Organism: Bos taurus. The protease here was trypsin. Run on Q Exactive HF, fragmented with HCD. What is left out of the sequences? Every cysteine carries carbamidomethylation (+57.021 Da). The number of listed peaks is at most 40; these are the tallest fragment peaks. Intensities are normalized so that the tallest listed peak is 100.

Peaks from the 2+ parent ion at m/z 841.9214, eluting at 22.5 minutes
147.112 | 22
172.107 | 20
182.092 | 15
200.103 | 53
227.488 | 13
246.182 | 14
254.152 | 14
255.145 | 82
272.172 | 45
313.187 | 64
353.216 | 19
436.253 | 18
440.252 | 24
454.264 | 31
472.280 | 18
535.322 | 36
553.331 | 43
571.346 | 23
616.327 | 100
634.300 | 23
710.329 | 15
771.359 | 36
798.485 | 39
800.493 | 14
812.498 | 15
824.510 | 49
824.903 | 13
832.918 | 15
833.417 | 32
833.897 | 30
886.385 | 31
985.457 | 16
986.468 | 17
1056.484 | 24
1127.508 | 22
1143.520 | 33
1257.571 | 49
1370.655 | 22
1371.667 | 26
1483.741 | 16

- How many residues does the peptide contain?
  The peptide is 16 residues long.

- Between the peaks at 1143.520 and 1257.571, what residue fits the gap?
  A residue mass of 114.043, that of asparagine (N), matches the observed gap of 114.051.

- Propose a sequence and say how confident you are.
  QALLNSAVDHGSDEVK
Confidence: very high, 99%

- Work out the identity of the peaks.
  y1+ = 147.112, a2+ = 172.107, b2-H2O+ = 182.092, b2+ = 200.103, y2+ = 246.182, b3+ = 313.187, y6+ = 634.300, b14-H2O++ = 710.329, y7+ = 771.359, precursor-H2O++ = 832.918, precursor-NH3++ = 833.417, y8+ = 886.385, y9+ = 985.457, y9+ M+1 = 986.468, y10+ = 1056.484, y11+ = 1143.520, y12+ = 1257.571, y13+ = 1370.655, y13+ M+1 = 1371.667, y14+ = 1483.741